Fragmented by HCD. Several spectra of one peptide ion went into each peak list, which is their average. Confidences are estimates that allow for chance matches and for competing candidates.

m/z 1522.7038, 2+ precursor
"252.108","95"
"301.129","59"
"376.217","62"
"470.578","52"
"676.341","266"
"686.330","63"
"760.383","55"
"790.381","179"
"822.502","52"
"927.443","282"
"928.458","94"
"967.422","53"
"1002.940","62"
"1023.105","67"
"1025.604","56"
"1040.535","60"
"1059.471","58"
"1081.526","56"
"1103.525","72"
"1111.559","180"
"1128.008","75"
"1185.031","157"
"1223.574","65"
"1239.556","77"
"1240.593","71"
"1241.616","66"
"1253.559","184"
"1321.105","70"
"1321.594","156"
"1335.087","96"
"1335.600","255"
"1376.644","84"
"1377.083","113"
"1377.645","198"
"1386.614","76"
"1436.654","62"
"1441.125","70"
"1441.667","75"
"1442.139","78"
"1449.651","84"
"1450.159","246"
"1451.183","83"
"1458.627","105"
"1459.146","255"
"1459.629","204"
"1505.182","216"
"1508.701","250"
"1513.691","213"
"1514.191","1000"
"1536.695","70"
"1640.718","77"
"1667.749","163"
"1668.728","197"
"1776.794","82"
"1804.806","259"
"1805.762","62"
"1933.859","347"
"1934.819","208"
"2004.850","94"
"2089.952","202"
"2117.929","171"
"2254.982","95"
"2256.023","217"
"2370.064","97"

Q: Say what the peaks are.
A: 376.217 [y3] | 676.341 [y5] | 790.381 [y6] | 927.443 [y7] | 1040.535 [y8] | 1111.559 [y9] | 1240.593 [y10] | 1377.645 [y11] | 1508.701 [y12] | 686.330 [b5] | 1103.525 [b9] | 1536.695 [b13] | 1667.749 [b14] | 1804.806 [b15] | 1933.859 [b16] | 967.422 [b16++] | 2004.850 [b17] | 1002.940 [b17++] | 2117.929 [b18] | 1059.471 [b18++] | 2254.982 [b19] | 1128.008 [b19++] | 1185.031 [b20++] | 1253.559 [b21++] | 1335.087 [b22++] | 1449.651 [b24++] | 1223.574 [y10-NH3] | 1376.644 [b23-H2O++] | 1377.083 [b23-NH3++] | 1441.125 [b24-NH3++] | 1776.794 [a15] | 2089.952 [a18] | 1513.691 [precursor-H2O++] | 1514.191 [precursor-NH3++] | 252.108 [HN internal] | 301.129 [HY internal] | 928.458 [y7 M+1] | 1241.616 [y10 M+1] | 1335.600 [b22++ M+1] | 1450.159 [b24++ M+1] | 1668.728 [b14 M+1]

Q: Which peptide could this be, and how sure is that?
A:
1) SRWQQGNVFSC[Carbamidomethyl]SVMHEALHNHYTQK, firm

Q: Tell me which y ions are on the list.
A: y3, y5, y6, y7, y8, y9, y10, y11 and y12.

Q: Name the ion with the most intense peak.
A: The m/z 1514.191 peak is precursor-NH3++, meaning the whole peptide after loss of ammonia.

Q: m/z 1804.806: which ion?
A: The ion b15 accounts for m/z 1804.806: the first 15 residues (SRWQQGNVFSCSVMH), charge 1+.